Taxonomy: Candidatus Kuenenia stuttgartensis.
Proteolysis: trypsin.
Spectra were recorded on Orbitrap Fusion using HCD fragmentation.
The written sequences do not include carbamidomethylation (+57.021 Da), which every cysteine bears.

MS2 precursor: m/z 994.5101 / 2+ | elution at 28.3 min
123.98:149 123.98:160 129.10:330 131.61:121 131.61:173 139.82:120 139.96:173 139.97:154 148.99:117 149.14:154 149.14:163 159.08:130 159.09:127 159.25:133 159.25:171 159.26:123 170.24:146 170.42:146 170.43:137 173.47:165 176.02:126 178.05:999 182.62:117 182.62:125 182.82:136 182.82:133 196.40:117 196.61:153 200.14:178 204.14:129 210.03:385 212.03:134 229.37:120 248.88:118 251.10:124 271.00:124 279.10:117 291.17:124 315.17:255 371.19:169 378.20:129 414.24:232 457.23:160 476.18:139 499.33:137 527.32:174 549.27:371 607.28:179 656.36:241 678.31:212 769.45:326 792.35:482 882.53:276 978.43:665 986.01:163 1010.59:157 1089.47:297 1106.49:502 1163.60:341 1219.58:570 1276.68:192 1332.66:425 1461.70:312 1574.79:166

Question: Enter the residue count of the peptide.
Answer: 18 residues long.

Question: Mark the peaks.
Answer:
129.10 → y1-H2O
200.14 → b2
204.14 → y2
291.17 → y3
315.17 → b3
378.20 → y4
414.24 → b4
457.23 → internal-DVLE
499.33 → a5
527.32 → b5
549.27 → y6
656.36 → b6
678.31 → y7
769.45 → b7
792.35 → y8
882.53 → b8
978.43 → y9
986.01 → prec-NH3^2+
1010.59 → b9
1089.47 → y10-NH3
1106.49 → y10
1219.58 → y11
1332.66 → y12
1461.70 → y13
1574.79 → y14

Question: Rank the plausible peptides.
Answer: AKDVLELLQWNEGNSSGK, confident